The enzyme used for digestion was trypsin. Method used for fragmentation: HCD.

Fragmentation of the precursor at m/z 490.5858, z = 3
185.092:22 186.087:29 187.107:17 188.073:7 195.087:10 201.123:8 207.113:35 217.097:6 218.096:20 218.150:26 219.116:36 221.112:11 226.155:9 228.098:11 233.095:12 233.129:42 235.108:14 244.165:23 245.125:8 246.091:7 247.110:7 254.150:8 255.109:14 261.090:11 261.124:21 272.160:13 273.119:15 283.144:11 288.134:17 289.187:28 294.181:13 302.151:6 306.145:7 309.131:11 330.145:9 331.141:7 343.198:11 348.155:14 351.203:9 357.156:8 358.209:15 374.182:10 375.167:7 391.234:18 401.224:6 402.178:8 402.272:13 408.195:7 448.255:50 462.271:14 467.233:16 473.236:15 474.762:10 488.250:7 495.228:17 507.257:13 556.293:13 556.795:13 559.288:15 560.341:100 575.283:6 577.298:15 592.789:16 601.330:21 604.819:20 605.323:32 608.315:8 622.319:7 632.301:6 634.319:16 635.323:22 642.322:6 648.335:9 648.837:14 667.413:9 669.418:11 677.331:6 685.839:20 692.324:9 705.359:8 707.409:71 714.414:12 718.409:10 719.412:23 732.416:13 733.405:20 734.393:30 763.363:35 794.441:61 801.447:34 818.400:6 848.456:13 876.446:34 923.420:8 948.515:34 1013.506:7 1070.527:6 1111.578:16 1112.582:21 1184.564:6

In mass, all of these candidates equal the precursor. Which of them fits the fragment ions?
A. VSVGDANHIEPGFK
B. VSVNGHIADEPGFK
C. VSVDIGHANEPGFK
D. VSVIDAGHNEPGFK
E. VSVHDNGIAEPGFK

Select B (VSVNGHIADEPGFK).

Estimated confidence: 0.99
Fragment matches: 187.107: b2, 294.181: y2, 351.203: y3, 448.255: y4, 507.257: y9(2+), 559.288: y5-H2O, 577.298: y5, 592.789: y11(2+), 642.322: y12(2+), 677.331: y13-NH3(2+), 685.839: y13(2+), 692.324: y6, 763.363: y7, 876.446: y8, 1013.506: y9, 1070.527: y10, 1184.564: y11
Likely interfering peptide: TASPYFSIKDNPK, 3+, precursor 489.92. Ions: 244.165: y2, 358.209: y3, 473.236: y4, 601.330: y5, 714.414: y6, 801.447: y7, 948.515: y8, 1111.578: y9